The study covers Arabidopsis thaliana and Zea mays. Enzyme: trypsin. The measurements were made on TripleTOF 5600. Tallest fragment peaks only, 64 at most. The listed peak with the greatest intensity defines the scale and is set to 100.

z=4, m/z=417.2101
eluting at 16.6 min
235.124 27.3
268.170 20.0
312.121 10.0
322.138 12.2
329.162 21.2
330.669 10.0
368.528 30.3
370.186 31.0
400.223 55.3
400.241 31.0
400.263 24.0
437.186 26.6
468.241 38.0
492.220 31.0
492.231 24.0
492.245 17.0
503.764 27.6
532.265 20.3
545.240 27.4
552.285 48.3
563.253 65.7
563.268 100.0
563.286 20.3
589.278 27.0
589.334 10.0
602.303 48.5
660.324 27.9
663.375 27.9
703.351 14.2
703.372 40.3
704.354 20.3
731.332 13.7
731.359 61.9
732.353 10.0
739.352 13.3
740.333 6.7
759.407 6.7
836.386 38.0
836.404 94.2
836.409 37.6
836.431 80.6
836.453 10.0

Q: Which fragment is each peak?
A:
- 400.223: y3
- 602.303: y5
- 739.352: y6
- 370.186: y6++
- 836.404: y7
- 468.241: y8++
- 503.764: y9++
- 552.285: y10++
- 368.528: y10+++
- 532.265: y14+++
- 563.253: b5
- 660.324: b6
- 330.669: b6++
- 731.359: b7
- 545.240: b5-H2O
- 322.138: b6-NH3++
- 703.351: a7
- 235.124: PH internal
- 268.170: PAV internal
- 329.162: RGD internal
- 437.186: PHSD internal
- 492.220: YRGD internal
- 732.353: b7 M+1

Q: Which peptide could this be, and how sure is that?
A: AYRGDPAVPHSDPQR, 99%

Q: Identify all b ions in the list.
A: b5, b6 and b7.

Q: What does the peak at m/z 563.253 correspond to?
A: Ion b5 is the peak at m/z 563.253: the first 5 residues (AYRGD), charge 1+.

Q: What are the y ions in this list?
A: y3, y5, y6, y7, y8, y9, y10 and y14.